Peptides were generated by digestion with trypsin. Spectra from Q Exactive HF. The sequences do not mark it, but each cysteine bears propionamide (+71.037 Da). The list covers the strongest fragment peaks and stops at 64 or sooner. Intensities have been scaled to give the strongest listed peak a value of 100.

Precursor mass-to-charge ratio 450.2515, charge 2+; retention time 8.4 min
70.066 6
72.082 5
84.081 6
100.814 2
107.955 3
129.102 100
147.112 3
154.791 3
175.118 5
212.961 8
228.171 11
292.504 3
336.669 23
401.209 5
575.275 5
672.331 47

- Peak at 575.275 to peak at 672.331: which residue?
  The gap is 97.056, which matches proline (P), residue mass 97.053.

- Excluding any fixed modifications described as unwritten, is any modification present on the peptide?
  No.

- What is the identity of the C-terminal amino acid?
  R, that is, arginine.

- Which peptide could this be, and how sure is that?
  1) VKPSSPER	fairly confident

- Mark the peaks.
  70.066: P immonium
72.082: V immonium
84.081: K-NH3 immonium
175.118: y1
228.171: b2
336.669: y6++
401.209: y3
575.275: y5
672.331: y6

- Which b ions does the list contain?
  b2.

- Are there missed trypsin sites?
  Missed cleavages: none.